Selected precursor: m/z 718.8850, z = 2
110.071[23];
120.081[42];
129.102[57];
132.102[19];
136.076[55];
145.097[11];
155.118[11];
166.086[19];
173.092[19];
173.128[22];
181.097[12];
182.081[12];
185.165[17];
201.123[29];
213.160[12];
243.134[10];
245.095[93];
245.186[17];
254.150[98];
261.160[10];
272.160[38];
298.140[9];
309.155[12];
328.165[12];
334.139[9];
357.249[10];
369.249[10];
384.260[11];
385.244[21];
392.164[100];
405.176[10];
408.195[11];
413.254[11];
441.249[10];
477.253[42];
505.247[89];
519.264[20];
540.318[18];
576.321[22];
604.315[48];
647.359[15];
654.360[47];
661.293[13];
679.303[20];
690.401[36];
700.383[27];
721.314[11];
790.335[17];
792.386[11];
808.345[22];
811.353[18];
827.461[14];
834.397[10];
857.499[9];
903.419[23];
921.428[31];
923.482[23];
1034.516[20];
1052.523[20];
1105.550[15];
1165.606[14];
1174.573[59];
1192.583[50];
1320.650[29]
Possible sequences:
1. ATVIEGKQYDSIL: confident, 99%
Modified residues: none
Calculated mass: 1435.7559 Da
Bonds covered: 8 of 12
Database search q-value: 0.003
Protein: Calsyntenin-1 (CLSTN1, O94985)
Taxon: Homo sapiens
Measured neutral mass: 1435.755 Da
Residues whose order the peaks leave open: A1-T2, G6-Q8, Y9-D10
Identified fragments: 132.102 [y1 +L]; 245.186 [y2 +I]; 923.482 [y8]; 1052.523 [y9 +E]; 1165.606 [y10 +I]; 173.092 [b2 +AT]; 272.160 [b3 +V]; 385.244 [b4 +I]; 827.461 [b8]; 1105.550 [b10 +YD]; 1192.583 [b11 +S]; 1034.516 [y9-H2O]; 254.150 [b3-H2O]; 1174.573 [b11-H2O]; 145.097 [a2]; 357.249 [a4]; 136.076 [imm. Y]

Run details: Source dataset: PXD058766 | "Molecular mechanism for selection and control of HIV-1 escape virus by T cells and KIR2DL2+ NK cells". Species listed for the study: Homo sapiens and Human immunodeficiency virus 1. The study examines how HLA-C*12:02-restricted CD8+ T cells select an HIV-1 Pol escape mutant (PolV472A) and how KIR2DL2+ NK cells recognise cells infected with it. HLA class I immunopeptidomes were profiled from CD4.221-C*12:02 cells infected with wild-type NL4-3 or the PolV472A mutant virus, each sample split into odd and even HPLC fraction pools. Sample conditions: strain: CD4.221-C*12:02; material: B lymphoblastoid cells; treatment: HIV-1 NL4-3 PolV472A infection; genotype: virus Pol V472A mutant; time: 3 days post infection; extract: HLA class I peptides (W6/32 immunoprecipitation); fraction: odd fraction pool. No protease was added before measurement. Instrument = Q Exactive HF.